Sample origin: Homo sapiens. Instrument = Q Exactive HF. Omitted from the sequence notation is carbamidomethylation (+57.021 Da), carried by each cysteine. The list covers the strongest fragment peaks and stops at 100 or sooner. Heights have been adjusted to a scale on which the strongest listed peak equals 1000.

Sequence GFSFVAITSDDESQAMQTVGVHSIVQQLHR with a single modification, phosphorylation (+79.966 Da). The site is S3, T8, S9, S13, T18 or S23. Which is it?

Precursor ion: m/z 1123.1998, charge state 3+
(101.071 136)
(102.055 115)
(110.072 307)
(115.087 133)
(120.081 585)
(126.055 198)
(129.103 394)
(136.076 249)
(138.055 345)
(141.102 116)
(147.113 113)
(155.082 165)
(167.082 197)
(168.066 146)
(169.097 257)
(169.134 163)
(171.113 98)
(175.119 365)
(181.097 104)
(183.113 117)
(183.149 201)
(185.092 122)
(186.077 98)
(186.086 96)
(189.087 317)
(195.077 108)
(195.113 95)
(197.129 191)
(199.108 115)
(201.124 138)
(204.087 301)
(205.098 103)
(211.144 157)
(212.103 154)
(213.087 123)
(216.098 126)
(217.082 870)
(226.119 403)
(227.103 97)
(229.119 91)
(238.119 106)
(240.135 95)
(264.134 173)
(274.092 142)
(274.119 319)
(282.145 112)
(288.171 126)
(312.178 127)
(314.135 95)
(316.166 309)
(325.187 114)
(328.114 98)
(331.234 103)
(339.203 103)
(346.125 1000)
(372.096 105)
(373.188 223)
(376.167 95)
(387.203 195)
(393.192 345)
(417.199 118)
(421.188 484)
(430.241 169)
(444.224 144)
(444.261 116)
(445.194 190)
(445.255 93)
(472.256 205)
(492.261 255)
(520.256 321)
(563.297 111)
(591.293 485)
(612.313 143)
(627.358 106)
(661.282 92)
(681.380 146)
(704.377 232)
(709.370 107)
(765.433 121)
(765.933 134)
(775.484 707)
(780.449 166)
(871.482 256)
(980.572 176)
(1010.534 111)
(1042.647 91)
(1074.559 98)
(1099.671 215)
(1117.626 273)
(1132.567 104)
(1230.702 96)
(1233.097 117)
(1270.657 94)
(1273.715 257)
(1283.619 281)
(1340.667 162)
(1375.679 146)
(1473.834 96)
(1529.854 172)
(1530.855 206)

What is seen for b3 at 372.096, y23++ at 1283.619 and y25++ at 1375.679 fits S3 and does not fit T8. Agreement with y22++ at 1233.097, y23++ at 1283.619 and y25++ at 1375.679 is found for S3 but not for S9. With the modification on S3 there is a fit to y22++ at 1233.097, y23++ at 1283.619 and y25++ at 1375.679; with it on S13 there is not. site: S3 | peptide: GFS[+79.9663]FVAITSDDESQAMQTVGVHSIVQQLHR.

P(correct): 99%
Fragment matches:
immonium Q: 101.071
immonium E: 102.055
immonium H: 110.072
immonium F: 120.081
y1: 175.119
b2: 205.098
b3-H3PO4: 274.119
y2: 312.178
b3: 372.096
ITSD internal: 417.199
b4-H3PO4: 421.188
b5-H3PO4: 520.256
b6-H3PO4: 591.293
y5: 681.380
b7-H3PO4: 704.377
y6: 780.449
y8: 980.572
y19++: 1074.559
y9: 1117.626
y22++: 1233.097
y11: 1273.715
y23++: 1283.619
y25++: 1375.679
y13: 1473.834